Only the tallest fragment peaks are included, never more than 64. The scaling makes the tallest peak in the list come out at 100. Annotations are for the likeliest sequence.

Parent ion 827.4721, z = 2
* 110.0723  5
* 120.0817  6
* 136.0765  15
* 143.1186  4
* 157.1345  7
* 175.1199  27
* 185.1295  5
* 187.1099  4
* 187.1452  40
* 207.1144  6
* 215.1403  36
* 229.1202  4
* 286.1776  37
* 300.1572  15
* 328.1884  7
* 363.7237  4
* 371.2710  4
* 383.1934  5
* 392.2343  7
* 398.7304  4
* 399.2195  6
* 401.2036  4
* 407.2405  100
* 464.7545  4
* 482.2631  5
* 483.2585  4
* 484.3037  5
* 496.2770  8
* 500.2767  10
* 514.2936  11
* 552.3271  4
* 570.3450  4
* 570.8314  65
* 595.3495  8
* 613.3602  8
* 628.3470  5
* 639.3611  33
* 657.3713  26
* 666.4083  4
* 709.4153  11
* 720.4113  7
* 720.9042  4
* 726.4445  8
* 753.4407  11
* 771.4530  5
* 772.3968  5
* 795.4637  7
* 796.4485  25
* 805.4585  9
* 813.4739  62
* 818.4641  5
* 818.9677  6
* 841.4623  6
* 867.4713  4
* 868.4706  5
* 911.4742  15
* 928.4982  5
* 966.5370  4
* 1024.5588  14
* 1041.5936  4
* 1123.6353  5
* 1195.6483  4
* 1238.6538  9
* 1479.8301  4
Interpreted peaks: {"175.1199": "y1 +R", "813.4739": "y7", "407.2405": "y7²⁺", "464.7545": "y8²⁺ +D", "1041.5936": "y9 +L", "570.8314": "y10²⁺ +V", "628.3470": "y11²⁺ +D", "720.4113": "y13²⁺ +AI", "215.1403": "b2 +TL", "286.1776": "b3 +A", "514.2936": "b5 +ID", "613.3602": "b6 +V", "726.4445": "b7 +L", "928.4982": "b9 +DS", "1479.8301": "b14", "484.3037": "y4-NH3", "709.4153": "y6-NH3", "795.4637": "y7-H2O", "796.4485": "y7-NH3", "398.7304": "y7-NH3²⁺", "911.4742": "y8-NH3", "1024.5588": "y9-NH3", "1123.6353": "y10-NH3", "1238.6538": "y11-NH3", "496.2770": "b5-H2O", "595.3495": "b6-H2O", "187.1452": "a2", "818.4641": "parent-H2O²⁺", "157.1345": "internal-LA-CO", "185.1295": "internal-LA", "229.1202": "internal-ID", "300.1572": "internal-AID", "328.1884": "internal-IDV", "552.3271": "internal-PQAVR", "818.9677": "parent-H2O²⁺ isotope"}
Ranking:
#1 TLAIDVLDSPQAVRR 0.99
Formula: C71H124N22O23
Precursor mass error: +5.2 ppm
Source protein: Tyrosine 3-monooxygenase (TH, P07101)
Species: Homo sapiens
Residues whose order the peaks leave open: T1-L2, P10-R14

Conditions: The sample was sourced from Homo sapiens. Ion dissociation was performed by HCD.